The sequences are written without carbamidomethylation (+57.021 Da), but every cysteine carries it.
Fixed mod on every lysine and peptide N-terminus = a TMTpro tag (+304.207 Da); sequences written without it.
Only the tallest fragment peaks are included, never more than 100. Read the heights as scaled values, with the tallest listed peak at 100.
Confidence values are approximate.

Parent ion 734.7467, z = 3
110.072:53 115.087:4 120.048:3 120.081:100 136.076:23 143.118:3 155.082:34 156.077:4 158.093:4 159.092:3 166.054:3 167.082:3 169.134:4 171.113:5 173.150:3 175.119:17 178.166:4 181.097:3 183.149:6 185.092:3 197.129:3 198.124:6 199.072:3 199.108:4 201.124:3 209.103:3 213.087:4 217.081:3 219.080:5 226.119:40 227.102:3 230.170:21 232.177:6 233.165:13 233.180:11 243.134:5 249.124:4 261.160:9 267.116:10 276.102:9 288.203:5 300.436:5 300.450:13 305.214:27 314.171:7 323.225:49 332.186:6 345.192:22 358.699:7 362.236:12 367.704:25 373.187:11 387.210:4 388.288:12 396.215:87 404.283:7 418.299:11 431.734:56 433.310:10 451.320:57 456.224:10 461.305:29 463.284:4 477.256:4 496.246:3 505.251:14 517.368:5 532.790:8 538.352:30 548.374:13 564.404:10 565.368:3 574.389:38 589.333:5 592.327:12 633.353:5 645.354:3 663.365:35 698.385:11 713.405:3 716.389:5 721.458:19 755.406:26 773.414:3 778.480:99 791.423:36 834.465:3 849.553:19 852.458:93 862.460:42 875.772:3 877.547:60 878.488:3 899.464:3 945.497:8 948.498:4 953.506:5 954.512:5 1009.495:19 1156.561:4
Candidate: GVLFGVPGAFTPGCSK
How sure: very high
Theoretical neutral mass: 2201.2164 Da
Error: +0.9 ppm
Source protein: Peroxiredoxin-5, mitochondrial (PRDX5, P30044)
Protein positions: 87-102
Protein's organism: Homo sapiens
Measured neutral mass: 2201.218 Da
Fragment matches: {"451.320": "y1", "538.352": "y2", "698.385": "y3", "755.406": "y4", "852.458": "y5", "953.506": "y6", "477.256": "y6^2", "362.236": "b1", "461.305": "b2", "574.389": "b3", "721.458": "b4", "778.480": "b5", "877.547": "b6", "862.460": "y14-18^2", "433.310": "a2", "849.553": "a6", "155.082": "internal PG", "169.134": "internal VP-28", "171.113": "internal TP-28", "181.097": "internal TP-18", "197.129": "internal VP", "199.108": "internal TP", "226.119": "internal PGA", "233.165": "internal LF-28", "249.124": "internal FT", "261.160": "internal LF", "373.187": "internal PGAF", "120.081": "imm(F)", "305.214": "intact tag", "954.512": "y6+i"}

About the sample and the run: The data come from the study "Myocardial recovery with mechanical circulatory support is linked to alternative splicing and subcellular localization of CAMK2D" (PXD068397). Sample source (organism): Homo sapiens. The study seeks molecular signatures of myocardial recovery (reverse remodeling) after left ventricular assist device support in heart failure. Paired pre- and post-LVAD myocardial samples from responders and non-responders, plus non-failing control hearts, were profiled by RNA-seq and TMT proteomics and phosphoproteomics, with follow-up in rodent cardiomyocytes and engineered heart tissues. The digestion used trypsin. Spectrometer: Q Exactive HF-X. Fragments with a clear isotope pattern were recalculated as singly charged ions.